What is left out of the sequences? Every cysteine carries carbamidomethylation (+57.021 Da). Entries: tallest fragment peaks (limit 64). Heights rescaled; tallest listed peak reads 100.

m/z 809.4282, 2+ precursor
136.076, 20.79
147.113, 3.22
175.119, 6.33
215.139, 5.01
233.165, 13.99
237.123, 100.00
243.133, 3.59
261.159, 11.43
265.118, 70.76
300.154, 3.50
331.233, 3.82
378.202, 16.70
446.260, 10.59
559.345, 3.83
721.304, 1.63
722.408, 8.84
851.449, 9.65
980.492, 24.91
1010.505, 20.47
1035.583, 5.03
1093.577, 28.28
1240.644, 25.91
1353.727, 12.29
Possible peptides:
#1 TYLFLQ[+0.9840]EYLDAIK [high, 99%]
PTMs: deamidation on Q6; Molecular formula: C78H116N14O23; Error: +5.0 ppm; Backbone bonds with an ion: 10 of 12; Protein match: Serpin B3 (SERPINB3, P29508); Residues: 112-124; Organism: Homo sapiens
Peak annotations: {"136.076": "Y immonium", "147.113": "y1+", "215.139": "int. LQ[+0.9840]-CO", "233.165": "int. LF-CO", "237.123": "a2+", "243.133": "int. LQ[+0.9840]", "261.159": "int. LF", "265.118": "b2+", "300.154": "int. LDA", "331.233": "y3+", "378.202": "b3+", "446.260": "y4+", "559.345": "y5+", "722.408": "y6+", "851.449": "y7+", "980.492": "y8+", "1093.577": "y9+", "1240.644": "y10+", "1353.727": "y11+"}

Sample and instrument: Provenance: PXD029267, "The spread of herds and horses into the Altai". Material from Homo sapiens was analysed. Sample details: material: dental calculus (ancient). The enzyme used for digestion was trypsin. What were the spectra measured on? Q Exactive HF.